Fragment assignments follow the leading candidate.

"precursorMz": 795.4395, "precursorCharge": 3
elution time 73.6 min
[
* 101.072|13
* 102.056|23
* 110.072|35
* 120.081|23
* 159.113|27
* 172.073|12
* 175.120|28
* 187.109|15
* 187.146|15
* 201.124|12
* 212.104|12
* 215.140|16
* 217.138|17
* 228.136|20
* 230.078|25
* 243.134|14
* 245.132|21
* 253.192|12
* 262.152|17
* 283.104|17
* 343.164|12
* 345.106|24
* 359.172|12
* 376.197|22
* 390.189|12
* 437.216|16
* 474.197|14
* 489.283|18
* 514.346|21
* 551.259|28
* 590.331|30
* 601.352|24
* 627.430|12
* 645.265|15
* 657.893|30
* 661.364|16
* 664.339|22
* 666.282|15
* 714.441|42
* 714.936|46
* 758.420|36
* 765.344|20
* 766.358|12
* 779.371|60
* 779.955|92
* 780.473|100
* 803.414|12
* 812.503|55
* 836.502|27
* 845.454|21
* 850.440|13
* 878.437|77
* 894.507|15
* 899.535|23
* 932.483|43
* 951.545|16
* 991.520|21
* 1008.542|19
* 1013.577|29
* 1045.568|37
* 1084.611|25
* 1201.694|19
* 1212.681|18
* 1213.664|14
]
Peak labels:
101.072 immonium Q
120.081 immonium F
159.113 a2
175.120 y1
187.109 b2
812.503 y8
899.535 y9
1013.577 y10
1084.611 y11
1212.681 y12
ID: SVDNGIFVQLVQANSPASLVGLR
Conf.: fairly high
Elemental formula: C105H174N30O33
Monoisotopic mass: 2383.2860 Da
Explained intensity: 16%
Cleavages seen: 7 of 22
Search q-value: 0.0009
From protein: Syntenin-1 (Sdcbp, Q9JI92)
Protein positions: 133-155
Neutral mass: 2383.297 Da

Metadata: The study's record names Mus musculus and Rattus norvegicus. The digesting enzyme was trypsin. Ions fragmented via HCD.